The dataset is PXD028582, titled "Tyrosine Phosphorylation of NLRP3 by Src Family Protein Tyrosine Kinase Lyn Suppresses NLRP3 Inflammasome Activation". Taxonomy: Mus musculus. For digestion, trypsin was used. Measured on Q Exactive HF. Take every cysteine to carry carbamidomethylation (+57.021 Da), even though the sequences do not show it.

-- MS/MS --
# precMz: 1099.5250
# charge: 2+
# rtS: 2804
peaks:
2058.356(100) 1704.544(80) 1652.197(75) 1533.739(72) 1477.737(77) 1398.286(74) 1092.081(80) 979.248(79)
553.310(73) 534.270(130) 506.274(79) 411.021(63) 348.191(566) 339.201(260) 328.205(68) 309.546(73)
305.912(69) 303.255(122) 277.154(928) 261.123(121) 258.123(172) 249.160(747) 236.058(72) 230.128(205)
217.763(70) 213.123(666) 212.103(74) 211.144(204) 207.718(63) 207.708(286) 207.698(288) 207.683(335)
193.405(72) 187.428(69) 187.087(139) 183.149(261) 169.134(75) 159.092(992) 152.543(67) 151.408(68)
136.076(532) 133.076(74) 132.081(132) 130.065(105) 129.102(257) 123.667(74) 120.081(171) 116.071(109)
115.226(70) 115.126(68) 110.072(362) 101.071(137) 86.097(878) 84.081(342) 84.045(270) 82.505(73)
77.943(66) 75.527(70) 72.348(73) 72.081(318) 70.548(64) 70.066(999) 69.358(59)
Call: YIAWPLQGWQATFGGGDHPP (0.55); else none of these (0.45)
Measured neutral mass: 2197.035 Da
Ion assignments:
y1: 116.071
y2: 213.123
b2: 277.154
b3: 348.191
b4: 534.270
a2: 249.160
a4: 506.274
int(PL-CO): 183.149
int(PL): 211.144
int(AW-CO): 230.128
int(AW): 258.123
int(PLQ): 339.201
imm(P): 70.066
imm(Q-NH3): 84.045
imm(L/I): 86.097
imm(Q): 101.071
imm(H): 110.072
imm(F): 120.081
imm(Y): 136.076
imm(W): 159.092